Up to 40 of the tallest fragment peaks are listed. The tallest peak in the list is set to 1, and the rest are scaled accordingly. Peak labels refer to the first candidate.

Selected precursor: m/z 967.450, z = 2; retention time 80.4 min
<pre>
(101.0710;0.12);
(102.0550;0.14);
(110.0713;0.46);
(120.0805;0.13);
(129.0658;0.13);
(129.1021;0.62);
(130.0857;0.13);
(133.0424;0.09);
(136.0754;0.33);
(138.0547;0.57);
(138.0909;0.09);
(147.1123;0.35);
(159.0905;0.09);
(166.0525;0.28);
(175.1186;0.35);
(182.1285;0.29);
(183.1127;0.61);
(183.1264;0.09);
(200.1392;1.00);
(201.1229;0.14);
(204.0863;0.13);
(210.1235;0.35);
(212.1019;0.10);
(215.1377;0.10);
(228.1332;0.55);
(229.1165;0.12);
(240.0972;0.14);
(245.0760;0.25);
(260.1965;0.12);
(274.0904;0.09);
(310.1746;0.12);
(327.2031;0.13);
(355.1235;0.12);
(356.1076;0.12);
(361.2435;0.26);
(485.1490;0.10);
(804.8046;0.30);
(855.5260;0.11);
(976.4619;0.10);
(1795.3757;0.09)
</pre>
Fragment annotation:
a2 200.1392
y1-H2O 129.1021
b2 228.1332
b2-H2O 210.1235
y1 147.1123
y3 361.2435
immonium E 102.0550
y1-NH3 130.0857
b3 327.2031
b3-NH3 310.1746
y2 260.1965
a1 101.0710
Peptide matches:
* QVVEQDEEEDEELTLK picked at isotope +1 (0.90)
Chemical formula: C80H129N19O36
Intensity explained: 41%
Protein: Presenilin-1 (PSEN1, P49768)
Position in protein: 61-76
Taxon: Homo sapiens
Precursor neutral mass: 1932.885 Da (M+1 peak)
Stretches of unproven order: Q1-V2, E4-L13

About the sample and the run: Sample: Homo sapiens. The study profiles proteomes of primary human endothelial cells and fibroblasts activated with interleukin 1-beta, fractionated into secreted, cytoplasmic and nuclear proteins, to define cell type-specific inflammatory signatures. This dataset holds the cytoplasmic fraction of untreated (control) normal human dermal fibroblasts, with biological and technical replicates. Experimental condition: material: primary fibroblasts; treatment: untreated control; extract: cytoplasmic fraction; method: LC-MS/MS data-dependent, Q Exactive, label-free. Protein digestion was performed with trypsin. The peptide ions were fragmented by HCD.